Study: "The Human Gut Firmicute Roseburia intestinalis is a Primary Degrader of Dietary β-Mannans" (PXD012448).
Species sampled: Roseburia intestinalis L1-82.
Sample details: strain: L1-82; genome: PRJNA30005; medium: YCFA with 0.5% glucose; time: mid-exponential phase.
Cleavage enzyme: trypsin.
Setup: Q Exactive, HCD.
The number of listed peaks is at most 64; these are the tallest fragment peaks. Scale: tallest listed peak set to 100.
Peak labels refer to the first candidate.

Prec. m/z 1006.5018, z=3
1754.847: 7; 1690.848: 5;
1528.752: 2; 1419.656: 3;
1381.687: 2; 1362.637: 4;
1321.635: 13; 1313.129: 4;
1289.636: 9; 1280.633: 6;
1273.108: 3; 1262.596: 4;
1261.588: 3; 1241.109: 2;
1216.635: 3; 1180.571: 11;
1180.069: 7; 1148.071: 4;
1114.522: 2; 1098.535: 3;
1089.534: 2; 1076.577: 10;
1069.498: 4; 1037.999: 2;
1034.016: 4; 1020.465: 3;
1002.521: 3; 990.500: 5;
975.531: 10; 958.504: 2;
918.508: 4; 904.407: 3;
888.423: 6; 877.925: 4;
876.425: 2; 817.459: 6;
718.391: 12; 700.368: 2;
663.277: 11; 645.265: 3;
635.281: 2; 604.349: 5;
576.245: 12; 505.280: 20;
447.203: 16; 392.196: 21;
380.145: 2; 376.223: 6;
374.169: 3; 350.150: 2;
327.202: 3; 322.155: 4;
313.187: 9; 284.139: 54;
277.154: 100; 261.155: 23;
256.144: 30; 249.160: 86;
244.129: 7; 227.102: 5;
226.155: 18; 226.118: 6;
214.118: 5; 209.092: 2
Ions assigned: 261.155 [y2] | 392.196 [y3] | 505.280 [y4] | 604.349 [y5] | 718.391 [y6] | 817.459 [y7] | 918.508 [y8] | 975.531 [y9] | 1076.577 [y10] | 1280.633 [y12] | 1381.687 [y13] | 1528.752 [y14] | 1754.847 [y16] | 877.925 [y16 2+] | 990.500 [y18 2+] | 1034.016 [y19 2+] | 1098.535 [y20 2+] | 1180.069 [y21 2+] | 1273.108 [y22 2+] | 1321.635 [y23 2+] | 277.154 [b2] | 376.223 [b3] | 244.129 [y2-NH3] | 958.504 [y9-NH3] | 1216.635 [y12-CH4SO] | 1690.848 [y16-CH4SO] | 1089.534 [y20-H2O 2+] | 1148.071 [y21-CH4SO 2+] | 1241.109 [y22-CH4SO 2+] | 1289.636 [y23-CH4SO 2+] | 1313.129 [y23-NH3 2+] | 249.160 [a2] | 209.092 [int(PE-H2O)] | 214.118 [int(VN)] | 226.155 [int(PK)] | 227.102 [int(PE)] | 256.144 [int(PW-CO)] | 284.139 [int(PW)] | 313.187 [int(SPK)] | 322.155 [int(WY-CO)] | 327.202 [int(NVL)] | 350.150 [int(WY)] | 374.169 [int(PEF)] | 380.145 [int(YES)] | 447.203 [int(PWY)] | 576.245 [int(PWYE)] | 663.277 [int(PWYES)] | 700.368 [int(PKPEFT)] | 1180.571 [y21 2+ 13C]
Peptide call: LYVPWYESPKPEFTGM(ox)TGTVNVLMNK, probability 99%
Modified residues: oxidation on M16 | Molecular formula: C139H209N31O40S2 | Calculated mass: 3016.4715 Da | Mass error: +4.0 ppm | Bonds covered: 20 of 25 | Observed mass: 3016.484 Da